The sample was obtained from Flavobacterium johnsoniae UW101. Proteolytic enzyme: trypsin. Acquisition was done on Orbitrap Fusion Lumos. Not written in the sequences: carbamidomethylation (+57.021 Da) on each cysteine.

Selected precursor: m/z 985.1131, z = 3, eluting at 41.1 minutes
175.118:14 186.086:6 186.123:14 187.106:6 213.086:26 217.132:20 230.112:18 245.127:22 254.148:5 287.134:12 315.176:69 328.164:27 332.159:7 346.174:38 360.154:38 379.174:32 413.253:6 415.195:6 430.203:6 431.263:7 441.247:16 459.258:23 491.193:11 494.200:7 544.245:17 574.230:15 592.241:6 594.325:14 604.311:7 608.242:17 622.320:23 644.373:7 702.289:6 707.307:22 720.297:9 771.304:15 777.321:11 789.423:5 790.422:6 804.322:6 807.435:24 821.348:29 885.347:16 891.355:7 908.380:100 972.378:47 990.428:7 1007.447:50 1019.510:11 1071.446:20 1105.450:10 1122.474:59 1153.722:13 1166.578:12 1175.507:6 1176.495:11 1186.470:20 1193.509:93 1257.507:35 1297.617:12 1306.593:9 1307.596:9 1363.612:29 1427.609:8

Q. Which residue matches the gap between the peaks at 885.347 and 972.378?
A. The match is serine (S): gap 87.031, residue mass 87.032.

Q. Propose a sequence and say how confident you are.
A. GKPFTLYPDFMTQGIADVSNYNDGM[Oxidation]R (prob. 0.99)

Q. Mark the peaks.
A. 175.118 -> y1; 379.174 -> y3; 494.200 -> y4; 608.242 -> y5; 771.304 -> y6; 885.347 -> y7; 972.378 -> y8; 1071.446 -> y9; 1186.470 -> y10; 1257.507 -> y11; 1427.609 -> y13; 186.123 -> b2; 644.373 -> b6; 807.435 -> b7; 1019.510 -> b9; 1166.578 -> b10; 1297.617 -> b11; 315.176 -> y3-64; 430.203 -> y4-64; 544.245 -> y5-64; 707.307 -> y6-64; 821.348 -> y7-64; 908.380 -> y8-64; 1007.447 -> y9-64; 1122.474 -> y10-64; 1193.509 -> y11-64; 1306.593 -> y12-64; 1363.612 -> y13-64; 789.423 -> b7-18; 1307.596 -> b24-18^2; 287.134 -> internal TQG; 328.164 -> internal PFT-18; 346.174 -> internal PFT; 360.154 -> internal PDF; 459.258 -> internal PFTL; 491.193 -> internal PDFM; 592.241 -> internal PDFMT; 622.320 -> internal PFTLY; 720.297 -> internal PDFMTQ; 790.422 -> b7-18 M+1

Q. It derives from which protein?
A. DNA topoisomerase (ATP-hydrolyzing) (Fjoh_2475, A5FH14), residues 240 to 265.

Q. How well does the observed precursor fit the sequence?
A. The theoretical value, m/z 985.1214, yields a relative error of -8.4 ppm.

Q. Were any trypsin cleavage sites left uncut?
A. No site was missed.